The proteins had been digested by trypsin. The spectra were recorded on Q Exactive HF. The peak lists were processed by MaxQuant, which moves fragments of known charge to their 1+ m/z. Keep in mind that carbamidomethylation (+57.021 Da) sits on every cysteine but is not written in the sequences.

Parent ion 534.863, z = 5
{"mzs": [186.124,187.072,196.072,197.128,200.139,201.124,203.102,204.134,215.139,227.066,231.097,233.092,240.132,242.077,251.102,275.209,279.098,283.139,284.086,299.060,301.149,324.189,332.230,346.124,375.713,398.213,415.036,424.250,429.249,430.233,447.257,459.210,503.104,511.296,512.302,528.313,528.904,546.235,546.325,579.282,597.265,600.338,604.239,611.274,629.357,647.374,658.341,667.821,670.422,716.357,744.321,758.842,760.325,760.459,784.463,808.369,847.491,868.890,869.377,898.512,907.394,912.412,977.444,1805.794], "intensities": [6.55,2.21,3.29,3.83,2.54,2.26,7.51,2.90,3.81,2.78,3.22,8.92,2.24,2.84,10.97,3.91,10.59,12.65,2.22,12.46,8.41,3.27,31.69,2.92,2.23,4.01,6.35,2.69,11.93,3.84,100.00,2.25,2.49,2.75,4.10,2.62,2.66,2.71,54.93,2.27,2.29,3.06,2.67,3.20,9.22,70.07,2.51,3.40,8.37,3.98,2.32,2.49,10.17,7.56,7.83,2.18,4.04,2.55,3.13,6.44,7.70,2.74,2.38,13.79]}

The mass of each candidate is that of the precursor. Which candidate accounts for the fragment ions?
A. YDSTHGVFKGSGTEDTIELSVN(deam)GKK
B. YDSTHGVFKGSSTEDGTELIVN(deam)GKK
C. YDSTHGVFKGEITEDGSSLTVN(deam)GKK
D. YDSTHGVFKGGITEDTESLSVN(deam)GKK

C, namely YDSTHGVFKGEITEDGSSLTVN(deam)GKK. b and y ion matches: 8 for A, 8 for B, 17 for C and 8 for D.

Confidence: very likely, 90%
Explained peaks: 275.209 y2+; 332.230 y3+; 447.257 y4+; 546.325 y5+; 647.374 y6+; 324.189 y6++; 760.459 y7+; 847.491 y8+; 424.250 y8++; 279.098 b2+; 604.239 b5+; 760.325 b7+; 907.394 b8+; 611.274 b11++; 667.821 b12++; 868.890 b16++; 912.412 b17++; 429.249 y4-H2O+; 430.233 y4-NH3+; 629.357 y6-H2O+; 1805.794 b17-H2O+; 251.102 a2+; 186.124 internal-KG; 187.072 internal-GE; 197.128 internal-IT-H2O; 201.124 internal-SL; 203.102 internal-TE-CO; 215.139 internal-IT; 231.097 internal-TE; 301.149 internal-N(deam)GK; 346.124 internal-TED; 459.210 internal-ITED